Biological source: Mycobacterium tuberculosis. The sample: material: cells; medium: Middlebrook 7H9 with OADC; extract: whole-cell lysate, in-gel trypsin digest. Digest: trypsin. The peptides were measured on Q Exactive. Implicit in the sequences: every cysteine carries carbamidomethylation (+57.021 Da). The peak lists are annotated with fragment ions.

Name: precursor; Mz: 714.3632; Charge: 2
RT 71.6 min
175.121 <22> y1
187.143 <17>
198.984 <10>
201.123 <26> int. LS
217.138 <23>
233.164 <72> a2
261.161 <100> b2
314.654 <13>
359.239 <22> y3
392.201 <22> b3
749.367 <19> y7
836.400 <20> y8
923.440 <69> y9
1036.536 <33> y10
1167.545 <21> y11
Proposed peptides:
* LFMLSSTSSDALR [secure]
Modified residues: none
Chemical formula: C61H102N16O21S
Error: -0.5 ppm
Explained intensity: 87%
Order taken from the database: L1-F2, T7-D10, A11-L12